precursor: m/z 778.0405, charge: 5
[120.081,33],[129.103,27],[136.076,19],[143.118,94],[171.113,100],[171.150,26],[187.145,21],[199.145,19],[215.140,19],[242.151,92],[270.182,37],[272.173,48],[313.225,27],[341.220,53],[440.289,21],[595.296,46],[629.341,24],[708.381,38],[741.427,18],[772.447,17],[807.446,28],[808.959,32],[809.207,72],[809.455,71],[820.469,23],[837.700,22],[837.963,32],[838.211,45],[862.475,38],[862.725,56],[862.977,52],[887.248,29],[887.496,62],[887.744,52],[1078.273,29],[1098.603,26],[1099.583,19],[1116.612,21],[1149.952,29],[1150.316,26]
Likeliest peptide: AVAVVVDPIQSVKGKVVIDAFRLINANMMVLGHEPR
Confidence: 90%
Elemental formula: C174H293N49O47S2
Calculated mass: 3885.1485 Da
Mass error: +4.5 ppm
Protein's organism: Homo sapiens
Neutral mass: 3885.166 Da
Order taken from the database: A1-V2, P8-M29, G32-E34, P35-R36
Assignments:
| m/z | ion |
|---|---|
| 120.08 | immonium F |
| 143.12 | a(2) |
| 171.11 | b(2) |
| 242.15 | b(3) |
| 270.18 | internal VAV |
| 272.17 | y(2) |
| 313.23 | a(4) |
| 341.22 | b(4) |
| 440.29 | b(5) |
| 595.30 | y(5) |
| 708.38 | y(6) |
| 807.45 | y(7) |
| 1078.27 | y(29)+++ |
| 1116.61 | y(30)+++ |

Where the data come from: The sample derives from Homo sapiens. Enzymatic digestion was performed using trypsin. Fragmentation technique: HCD.